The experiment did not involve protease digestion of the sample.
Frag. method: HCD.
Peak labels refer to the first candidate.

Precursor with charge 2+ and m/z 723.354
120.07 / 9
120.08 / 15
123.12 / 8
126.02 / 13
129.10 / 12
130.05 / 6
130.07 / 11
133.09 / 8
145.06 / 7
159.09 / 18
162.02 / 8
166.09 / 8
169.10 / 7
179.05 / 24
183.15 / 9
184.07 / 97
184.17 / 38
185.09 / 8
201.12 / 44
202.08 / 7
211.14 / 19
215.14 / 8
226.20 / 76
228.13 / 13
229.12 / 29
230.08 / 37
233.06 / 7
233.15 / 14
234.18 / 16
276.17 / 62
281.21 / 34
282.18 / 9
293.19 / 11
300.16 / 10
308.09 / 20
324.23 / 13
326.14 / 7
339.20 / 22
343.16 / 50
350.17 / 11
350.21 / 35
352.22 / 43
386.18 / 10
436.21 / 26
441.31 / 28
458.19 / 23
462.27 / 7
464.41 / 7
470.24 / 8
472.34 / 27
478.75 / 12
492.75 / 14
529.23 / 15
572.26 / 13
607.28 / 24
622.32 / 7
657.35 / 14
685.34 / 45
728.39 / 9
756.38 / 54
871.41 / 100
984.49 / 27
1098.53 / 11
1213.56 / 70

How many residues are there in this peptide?
13 residues.

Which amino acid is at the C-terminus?
T (threonine).

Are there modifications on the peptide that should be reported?
The answer is no.

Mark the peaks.
120.07: y1; 159.09: imm W; 215.14: y2-H2O; 233.15: y2; 300.16: internal LAD; 343.16: internal DIN; 386.18: b4; 436.21: b8²⁺; 458.19: internal DIND; 492.75: b9²⁺; 572.26: b5; 607.28: b11²⁺; 657.35: a6; 685.34: b6; 728.39: a7; 756.38: b7; 871.41: b8; 984.49: b9; 1098.53: b10; 1213.56: b11

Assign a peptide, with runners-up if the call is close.
GGRDWLADINDIT - high

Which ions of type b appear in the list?
b4, b5, b6, b7, b8, b9, b10 and b11.

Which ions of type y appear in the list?
y1 and y2.